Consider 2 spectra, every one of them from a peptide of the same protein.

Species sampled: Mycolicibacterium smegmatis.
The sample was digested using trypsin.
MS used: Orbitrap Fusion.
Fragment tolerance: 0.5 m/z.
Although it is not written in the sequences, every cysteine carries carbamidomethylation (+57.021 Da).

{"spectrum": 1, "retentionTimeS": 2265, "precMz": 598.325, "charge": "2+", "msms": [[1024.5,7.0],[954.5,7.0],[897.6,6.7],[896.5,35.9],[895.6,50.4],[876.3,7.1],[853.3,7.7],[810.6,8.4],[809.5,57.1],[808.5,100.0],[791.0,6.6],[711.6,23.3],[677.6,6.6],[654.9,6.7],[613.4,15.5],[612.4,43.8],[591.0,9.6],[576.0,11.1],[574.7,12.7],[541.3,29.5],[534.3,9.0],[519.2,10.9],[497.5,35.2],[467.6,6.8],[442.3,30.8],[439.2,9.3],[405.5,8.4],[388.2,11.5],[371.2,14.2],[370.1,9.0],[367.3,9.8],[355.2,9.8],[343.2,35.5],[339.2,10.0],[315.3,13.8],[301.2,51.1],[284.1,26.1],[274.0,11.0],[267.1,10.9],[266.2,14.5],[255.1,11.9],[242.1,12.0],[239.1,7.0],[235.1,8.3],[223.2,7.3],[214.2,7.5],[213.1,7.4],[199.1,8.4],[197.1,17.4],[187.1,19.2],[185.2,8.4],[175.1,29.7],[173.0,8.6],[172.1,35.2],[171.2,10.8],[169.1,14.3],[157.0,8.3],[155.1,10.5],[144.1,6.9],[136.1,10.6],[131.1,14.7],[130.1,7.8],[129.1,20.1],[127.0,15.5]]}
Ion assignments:
175.1  y1
343.2  y3
442.3  y4
541.3  y5
612.4  y6
711.6  y7
808.5  y8
895.6  y9
1024.5  y10
172.1  b2
301.2  b3
388.2  b4
853.3  b9
157.0  y1-H2O
155.1  b2-NH3
284.1  b3-NH3
370.1  b4-H2O
371.2  b4-NH3
144.1  a2
613.4  y6 M+1
809.5  y8 M+1
896.5  y9 M+1
Ranked matches: {"NGESPVAVVAPR": "99%"}

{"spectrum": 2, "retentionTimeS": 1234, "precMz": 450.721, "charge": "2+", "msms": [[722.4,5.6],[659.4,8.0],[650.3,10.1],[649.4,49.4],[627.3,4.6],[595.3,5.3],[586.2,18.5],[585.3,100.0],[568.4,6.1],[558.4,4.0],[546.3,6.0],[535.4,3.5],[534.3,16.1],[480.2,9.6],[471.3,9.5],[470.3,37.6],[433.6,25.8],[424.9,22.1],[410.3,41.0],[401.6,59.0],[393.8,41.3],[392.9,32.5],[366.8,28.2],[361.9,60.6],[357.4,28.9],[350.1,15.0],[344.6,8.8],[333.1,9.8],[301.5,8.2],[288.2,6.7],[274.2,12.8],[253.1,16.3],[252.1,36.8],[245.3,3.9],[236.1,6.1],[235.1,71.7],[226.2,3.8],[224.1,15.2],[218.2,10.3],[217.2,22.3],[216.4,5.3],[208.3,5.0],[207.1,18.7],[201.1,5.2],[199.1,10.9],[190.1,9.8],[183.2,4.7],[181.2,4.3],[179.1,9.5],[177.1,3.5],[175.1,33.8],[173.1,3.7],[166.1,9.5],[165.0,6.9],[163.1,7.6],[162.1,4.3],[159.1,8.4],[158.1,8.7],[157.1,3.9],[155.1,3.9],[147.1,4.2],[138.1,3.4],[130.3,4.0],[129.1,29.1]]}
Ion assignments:
175.1  y1
274.2  y2
534.3  y4
649.4  y5
393.8  y6 2+
252.1  b2
480.2  b4
627.3  b5
157.1  y1-H2O
158.1  y1-NH3
235.1  b2-NH3
350.1  b3-NH3
224.1  a2
535.4  y4 M+1
650.3  y5 M+1
Ranked matches: {"NHDLM(ox)VR": "99%"}

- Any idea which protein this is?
  Pyruvate synthase (MSMEG_4646, A0R171).

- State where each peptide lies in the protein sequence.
  NGESPVAVVAPR (372-383), NHDLMVR (487-493).

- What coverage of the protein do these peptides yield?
  19 of its 651 residues (3%).